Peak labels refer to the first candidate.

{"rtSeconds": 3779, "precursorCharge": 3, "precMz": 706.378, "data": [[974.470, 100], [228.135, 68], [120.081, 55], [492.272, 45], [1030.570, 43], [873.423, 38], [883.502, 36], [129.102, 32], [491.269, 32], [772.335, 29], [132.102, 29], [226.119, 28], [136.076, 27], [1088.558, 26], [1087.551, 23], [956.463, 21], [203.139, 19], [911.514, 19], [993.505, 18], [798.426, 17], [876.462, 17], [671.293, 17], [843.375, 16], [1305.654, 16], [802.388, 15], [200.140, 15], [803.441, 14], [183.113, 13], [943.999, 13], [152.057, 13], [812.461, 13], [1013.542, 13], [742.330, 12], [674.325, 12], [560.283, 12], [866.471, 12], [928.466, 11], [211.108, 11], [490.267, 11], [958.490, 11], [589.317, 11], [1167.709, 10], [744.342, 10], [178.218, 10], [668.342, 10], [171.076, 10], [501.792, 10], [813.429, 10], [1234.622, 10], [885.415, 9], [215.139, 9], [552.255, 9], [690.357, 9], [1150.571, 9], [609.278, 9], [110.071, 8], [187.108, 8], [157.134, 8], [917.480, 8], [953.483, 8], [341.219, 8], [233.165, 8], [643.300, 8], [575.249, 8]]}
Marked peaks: {"imm. H": 110.071, "imm. F": 120.081, "y1": 132.102, "imm. Y": 136.076, "a2": 200.140, "y2": 203.139, "b2-17": 211.108, "int(IT)": 215.139, "b2": 228.135, "b3": 341.219, "y5": 560.283, "y6": 674.325, "y7": 802.388, "b7": 812.461, "b8-17": 866.471, "y8": 873.423, "b16^2": 876.462, "b8": 883.502, "y9-18": 956.463, "y9": 974.470, "b9-17": 1013.542, "b9": 1030.570, "y10": 1087.551, "y10+i": 1088.558, "y11": 1234.622, "y12": 1305.654}
Suggested sequence: LNITNKQAFITAQNHGYAL
Chance of being right: 0.99
Modified residues: none | Bond coverage: 13 of 18 | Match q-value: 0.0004 | From protein: Carbamoyl-phosphate synthase [ammonia], mitochondrial (CPS1, P31327) | Protein positions: 323-341 | Taxon: Homo sapiens | Precursor neutral mass: 2116.112 Da | Order not fixed by the main ion series: L1-N2, T4-Q7, H15-G16

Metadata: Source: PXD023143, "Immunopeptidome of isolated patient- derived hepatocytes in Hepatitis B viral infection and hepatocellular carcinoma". The analysed material came from Homo sapiens. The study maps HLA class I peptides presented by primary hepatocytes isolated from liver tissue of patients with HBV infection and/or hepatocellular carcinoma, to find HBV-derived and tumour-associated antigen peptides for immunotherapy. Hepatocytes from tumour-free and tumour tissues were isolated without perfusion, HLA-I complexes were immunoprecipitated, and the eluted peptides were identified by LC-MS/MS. Recorded for this sample: extract: HLA-I bound peptides (immunoprecipitation). A protease was not used on the sample before the peptides were measured. Data were collected with HCD fragmentation on Orbitrap Fusion Lumos.